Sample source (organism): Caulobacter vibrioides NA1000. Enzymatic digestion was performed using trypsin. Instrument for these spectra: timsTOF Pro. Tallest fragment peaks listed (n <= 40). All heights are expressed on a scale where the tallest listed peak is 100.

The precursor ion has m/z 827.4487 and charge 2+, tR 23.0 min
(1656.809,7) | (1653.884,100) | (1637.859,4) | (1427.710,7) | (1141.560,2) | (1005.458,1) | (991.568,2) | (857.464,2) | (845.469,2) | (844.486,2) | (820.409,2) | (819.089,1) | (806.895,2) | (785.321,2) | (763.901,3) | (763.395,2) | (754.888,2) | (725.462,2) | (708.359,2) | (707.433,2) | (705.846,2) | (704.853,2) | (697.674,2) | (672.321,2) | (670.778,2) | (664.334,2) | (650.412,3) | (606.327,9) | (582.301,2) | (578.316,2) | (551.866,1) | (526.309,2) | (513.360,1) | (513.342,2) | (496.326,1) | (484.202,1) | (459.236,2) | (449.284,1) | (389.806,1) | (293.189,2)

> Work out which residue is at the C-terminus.
That is lysine (K).

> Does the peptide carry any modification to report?
The answer is no.

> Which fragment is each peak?
parent = 1653.88, y10^2 = 606.33, y12 = 1427.71, y5 = 650.41, y7 = 844.49, y6 = 707.43, b10 = 1141.56, y8 = 991.57, y12-NH3^2 = 705.85, y4-NH3 = 496.33, y4 = 513.36

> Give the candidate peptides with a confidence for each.
1. ILTDYGFHGHPLRK [0.99]

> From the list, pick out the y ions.
y4, y5, y6, y7, y8, y10 and y12.

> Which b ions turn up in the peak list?
b10.

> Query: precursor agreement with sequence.
The mass error is +2.5 ppm, as the calculated m/z is 827.4466.

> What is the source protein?
NADH-quinone oxidoreductase subunit C (nuoC, Q9A6X2), residues 132 to 145.